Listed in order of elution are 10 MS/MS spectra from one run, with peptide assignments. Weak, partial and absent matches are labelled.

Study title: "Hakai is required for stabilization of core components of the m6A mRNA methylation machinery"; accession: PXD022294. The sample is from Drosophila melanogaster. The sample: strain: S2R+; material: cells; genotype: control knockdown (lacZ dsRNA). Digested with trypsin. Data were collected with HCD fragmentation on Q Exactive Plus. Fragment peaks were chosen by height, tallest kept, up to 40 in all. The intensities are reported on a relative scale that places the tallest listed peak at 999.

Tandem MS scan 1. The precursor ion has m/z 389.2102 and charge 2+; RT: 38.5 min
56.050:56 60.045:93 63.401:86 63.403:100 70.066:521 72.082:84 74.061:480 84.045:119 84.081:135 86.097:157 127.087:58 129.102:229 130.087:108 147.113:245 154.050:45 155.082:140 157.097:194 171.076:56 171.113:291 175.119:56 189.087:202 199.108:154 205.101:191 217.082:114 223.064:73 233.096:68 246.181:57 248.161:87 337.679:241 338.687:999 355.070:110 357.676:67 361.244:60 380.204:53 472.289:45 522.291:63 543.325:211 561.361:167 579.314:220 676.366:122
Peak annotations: 147.113: y(1) | 248.161: y(2) | 361.244: y(3) | 171.113: b(2) | 129.102: y(1)-H2O | 130.087: y(1)-NH3 | 380.204: prec-H2O²⁺ | 74.061: immonium T | 84.081: immonium K-NH3 | 86.097: immonium L/I
Proposed peptide: IGMDLTK (very weak, 35%) or TMAVTPR with an M+2 precursor (very weak, 30%)

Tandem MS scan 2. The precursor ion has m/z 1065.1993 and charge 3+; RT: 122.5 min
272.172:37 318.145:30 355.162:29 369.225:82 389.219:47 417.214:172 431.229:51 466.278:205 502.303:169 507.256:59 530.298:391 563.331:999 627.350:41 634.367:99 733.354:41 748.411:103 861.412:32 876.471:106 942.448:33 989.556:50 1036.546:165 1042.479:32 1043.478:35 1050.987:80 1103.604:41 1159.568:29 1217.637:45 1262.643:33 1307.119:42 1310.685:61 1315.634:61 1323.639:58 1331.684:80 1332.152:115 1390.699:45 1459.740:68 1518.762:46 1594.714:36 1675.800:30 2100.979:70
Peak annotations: 272.172: y(2) | 369.225: y(3) | 466.278: y(4) | 563.331: y(5) | 634.367: y(6) | 748.411: y(7) | 876.471: y(8) | 989.556: y(9) | 1103.604: y(10) | 1217.637: y(11) | 1331.684: y(12) | 1459.740: y(13) | 1332.152: y(24)²⁺ | 431.229: b(4) | 530.298: b(5) | 627.350: b(6) | 1036.546: b(10) | 1262.643: b(12) | 1390.699: b(13) | 1518.762: b(14) | 1323.639: y(24)-NH3²⁺ | 502.303: a(5) | 318.145: internal-PYG | 355.162: internal-PEQ | 389.219: internal-PPPP | 417.214: internal-PYGV | 507.256: internal-PPPTN
Proposed peptide: IPYGVPPPTNPEQQSQQNNNLQNAPPPPR with an M+1 precursor (very strong, 99%)
Order not shown by the fragments: I1-G4, P7-N10, P11-E12, S15-Q16, P28-R29

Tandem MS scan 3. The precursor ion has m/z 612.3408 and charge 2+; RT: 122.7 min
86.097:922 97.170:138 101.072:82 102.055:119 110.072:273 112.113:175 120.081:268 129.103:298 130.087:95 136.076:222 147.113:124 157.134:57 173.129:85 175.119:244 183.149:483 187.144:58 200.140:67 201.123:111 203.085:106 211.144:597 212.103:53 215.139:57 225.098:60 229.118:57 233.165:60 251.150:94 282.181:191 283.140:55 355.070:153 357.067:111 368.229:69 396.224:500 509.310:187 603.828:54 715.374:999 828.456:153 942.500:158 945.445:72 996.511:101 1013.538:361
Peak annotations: 175.119: y(1) | 715.374: y(6) | 828.456: y(7) | 942.500: y(8) | 1013.538: y(9) | 211.144: b(2) | 282.181: b(3) | 396.224: b(4) | 509.310: b(5) | 996.511: y(9)-NH3 | 112.113: a(1) | 183.149: a(2) | 368.229: a(4) | 603.828: prec-NH3²⁺ | 86.097: immonium L/I | 102.055: immonium E
Proposed peptide: (+26)-LAANLPLNSER (moderate, 80%)

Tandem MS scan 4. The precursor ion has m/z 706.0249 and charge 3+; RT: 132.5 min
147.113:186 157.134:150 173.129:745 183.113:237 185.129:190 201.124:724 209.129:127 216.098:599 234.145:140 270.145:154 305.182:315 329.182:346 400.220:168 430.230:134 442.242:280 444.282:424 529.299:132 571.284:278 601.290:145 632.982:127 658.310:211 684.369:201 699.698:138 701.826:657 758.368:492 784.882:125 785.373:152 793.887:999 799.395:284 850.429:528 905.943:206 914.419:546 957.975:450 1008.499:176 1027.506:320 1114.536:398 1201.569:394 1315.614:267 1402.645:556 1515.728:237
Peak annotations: 147.113: y(1) | 305.182: y(3) | 442.242: y(4) | 571.284: y(5) | 684.369: y(6) | 799.395: y(7) | 914.419: y(8) | 1027.506: y(9) | 1114.536: y(10) | 1201.569: y(11) | 601.290: y(11)²⁺ | 1315.614: y(12) | 658.310: y(12)²⁺ | 1402.645: y(13) | 701.826: y(13)²⁺ | 1515.728: y(14) | 758.368: y(14)²⁺ | 793.887: y(15)²⁺ | 850.429: y(16)²⁺ | 957.975: y(18)²⁺ | 1008.499: y(19)²⁺ | 201.124: b(2) | 529.299: b(5) | 905.943: b(17)²⁺ | 784.882: y(15)-H2O²⁺ | 785.373: y(15)-NH3²⁺ | 183.113: b(2)-H2O | 270.145: b(3)-H2O | 173.129: a(2) | 157.134: internal-LA-CO | 185.129: internal-LA | 216.098: internal-SQ | 329.182: internal-SQL | 400.220: internal-SQLA | 430.230: internal-TSQL
Proposed peptide: VTSQLALSNSSLDDIEHSAK with an M+1 precursor (very strong, 99%)
Order not shown by the fragments: S3-Q4, S18-A19

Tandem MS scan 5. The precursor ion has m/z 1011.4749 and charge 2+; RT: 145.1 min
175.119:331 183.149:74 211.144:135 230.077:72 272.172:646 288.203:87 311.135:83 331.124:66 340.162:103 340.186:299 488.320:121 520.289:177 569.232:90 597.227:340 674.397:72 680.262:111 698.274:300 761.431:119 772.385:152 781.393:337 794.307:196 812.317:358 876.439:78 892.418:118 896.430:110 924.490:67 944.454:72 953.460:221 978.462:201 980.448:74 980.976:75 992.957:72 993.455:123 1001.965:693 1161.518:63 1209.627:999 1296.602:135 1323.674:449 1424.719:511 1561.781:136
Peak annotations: 175.119: y(1) | 288.203: y(2) | 488.320: y(4) | 674.397: y(5) | 761.431: y(6) | 924.490: y(7) | 1209.627: y(10) | 1323.674: y(11) | 1424.719: y(12) | 1561.781: y(13) | 781.393: y(13)²⁺ | 896.430: y(15)²⁺ | 953.460: y(16)²⁺ | 230.077: b(2) | 331.124: b(3) | 597.227: b(5) | 698.274: b(6) | 812.317: b(7) | 772.385: y(13)-H2O²⁺ | 944.454: y(16)-H2O²⁺ | 680.262: b(6)-H2O | 794.307: b(7)-H2O | 569.232: a(5) | 1001.965: prec-H2O²⁺
Proposed peptide: DNTEHTNPTSYSWSILR with an M+1 precursor (very strong, 99%)
Order not shown by the fragments: P8-S10, S14-I15

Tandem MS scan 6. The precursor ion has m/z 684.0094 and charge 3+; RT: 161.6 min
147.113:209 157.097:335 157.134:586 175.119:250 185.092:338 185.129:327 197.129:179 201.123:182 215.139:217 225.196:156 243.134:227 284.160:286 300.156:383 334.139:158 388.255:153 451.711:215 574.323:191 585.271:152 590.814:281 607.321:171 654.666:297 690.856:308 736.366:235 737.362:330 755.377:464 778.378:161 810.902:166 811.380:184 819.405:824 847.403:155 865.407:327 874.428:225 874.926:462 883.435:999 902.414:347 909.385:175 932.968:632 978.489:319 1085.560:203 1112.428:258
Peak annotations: 175.119: y(1) | 590.814: y(9)²⁺ | 690.856: y(11)²⁺ | 755.377: y(12)²⁺ | 819.405: y(13)²⁺ | 883.435: y(14)²⁺ | 932.968: y(15)²⁺ | 654.666: y(16)³⁺ | 185.092: b(2) | 284.160: b(3) | 874.428: y(14)-H2O²⁺ | 874.926: y(14)-NH3²⁺ | 865.407: b(15)-NH3²⁺ | 157.097: a(2) | 197.129: internal-PV
Proposed peptide: SPVQQEAEERFNAFLQR with an M+1 precursor (strong, 90%)
Order not shown by the fragments: A7-E8, E9-Q16

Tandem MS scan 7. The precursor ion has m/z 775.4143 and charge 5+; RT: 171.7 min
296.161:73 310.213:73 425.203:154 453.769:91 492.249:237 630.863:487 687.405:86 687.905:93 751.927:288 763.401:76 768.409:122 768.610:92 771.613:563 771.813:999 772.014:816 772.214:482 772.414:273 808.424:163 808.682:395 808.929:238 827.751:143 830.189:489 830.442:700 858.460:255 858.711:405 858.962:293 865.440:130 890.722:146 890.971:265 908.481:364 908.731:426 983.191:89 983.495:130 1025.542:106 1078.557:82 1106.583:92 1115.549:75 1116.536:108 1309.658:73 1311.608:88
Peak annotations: 453.769: y(8)²⁺ | 630.863: y(12)²⁺ | 687.405: y(13)²⁺ | 751.927: y(14)²⁺ | 1106.583: y(30)³⁺ | 296.161: b(3)-NH3 | 425.203: b(4)-NH3 | 908.481: b(9)-H2O | 771.613: prec-H2O⁵⁺ | 771.813: prec-NH3⁵⁺ | 687.905: y(13)²⁺ M+1 | 772.014: prec-NH3⁵⁺ M+1 | 772.214: prec-NH3⁵⁺ M+2 | 772.414: prec-NH3⁵⁺ M+3
Proposed peptide: QLAELSGVQVEDLHRESIDHIEIPSAVPGNPPLRR with an M+1 precursor (weak, 60%)

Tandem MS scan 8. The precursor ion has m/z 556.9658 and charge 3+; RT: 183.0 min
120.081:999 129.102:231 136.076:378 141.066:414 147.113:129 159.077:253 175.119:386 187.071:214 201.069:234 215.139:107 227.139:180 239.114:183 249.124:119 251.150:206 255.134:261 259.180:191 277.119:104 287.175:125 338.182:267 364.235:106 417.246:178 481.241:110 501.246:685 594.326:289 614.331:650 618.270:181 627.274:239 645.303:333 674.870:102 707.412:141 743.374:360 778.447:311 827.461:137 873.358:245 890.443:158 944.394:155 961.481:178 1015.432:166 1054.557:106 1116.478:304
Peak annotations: 175.119: y(1) | 338.182: y(2) | 501.246: y(3) | 614.331: y(4) | 743.374: y(5) | 890.443: y(6) | 961.481: y(7) | 481.241: b(4) | 594.326: b(5) | 707.412: b(6) | 778.447: b(7) | 1054.557: b(9) | 215.139: a(2) | 239.114: internal-TH | 249.124: internal-FE-CO | 251.150: internal-HL | 277.119: internal-FE | 364.235: internal-HLL | 120.081: immonium F | 136.076: immonium Y
Proposed peptide: IETHLLAFELYYR with an M+1 precursor (very strong, 99%)
Order not shown by the fragments: I1-H4

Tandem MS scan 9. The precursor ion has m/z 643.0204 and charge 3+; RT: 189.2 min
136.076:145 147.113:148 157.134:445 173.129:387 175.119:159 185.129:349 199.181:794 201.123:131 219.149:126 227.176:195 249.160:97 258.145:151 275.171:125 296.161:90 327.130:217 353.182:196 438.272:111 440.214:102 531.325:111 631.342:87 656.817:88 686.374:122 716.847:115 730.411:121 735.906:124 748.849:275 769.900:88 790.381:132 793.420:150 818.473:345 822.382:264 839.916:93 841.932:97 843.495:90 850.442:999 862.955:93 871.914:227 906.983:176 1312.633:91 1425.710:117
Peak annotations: 147.113: y(1) | 275.171: y(2) | 686.374: y(11)²⁺ | 735.906: y(12)²⁺ | 793.420: y(13)²⁺ | 850.442: y(14)²⁺ | 906.983: y(15)²⁺ | 227.176: b(2) | 769.900: b(13)²⁺ | 258.145: y(2)-NH3 | 841.932: y(14)-NH3²⁺ | 199.181: a(2)
Proposed peptide: LINDVVREDLWNAIQK with an M+1 precursor (very strong, 99%)
Order not shown by the fragments: V6-A13

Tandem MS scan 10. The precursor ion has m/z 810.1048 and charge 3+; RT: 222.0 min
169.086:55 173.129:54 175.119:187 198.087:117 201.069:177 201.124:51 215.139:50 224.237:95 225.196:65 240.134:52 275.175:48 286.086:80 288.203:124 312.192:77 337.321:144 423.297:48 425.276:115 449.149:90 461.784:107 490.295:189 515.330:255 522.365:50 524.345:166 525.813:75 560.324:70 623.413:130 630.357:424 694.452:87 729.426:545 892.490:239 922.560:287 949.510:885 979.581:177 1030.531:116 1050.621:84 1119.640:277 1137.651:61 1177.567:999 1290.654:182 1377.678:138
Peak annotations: 175.119: y(1) | 288.203: y(2) | 515.330: y(4) | 630.357: y(5) | 729.426: y(6) | 892.490: y(7) | 949.510: y(8) | 1177.567: y(9) | 1290.654: y(10) | 1377.678: y(11) | 312.192: b(3) | 425.276: b(4) | 524.345: b(5) | 623.413: b(6) | 694.452: b(7) | 922.560: b(9) | 979.581: b(10) | 1050.621: b(11) | 1137.651: b(12) | 1119.640: b(12)-H2O | 173.129: internal-SL-CO | 201.124: internal-SL | 286.086: internal-C(nem)G | 423.297: internal-PLLV | 449.149: internal-C(nem)GY | 522.365: internal-PLLVV
Proposed peptide: TPLLVVADIGASLC(nem)GYVDNLLR with an M+1 precursor (very strong, 98%)
Order not shown by the fragments: T1-L3, D8-I9, N19-L20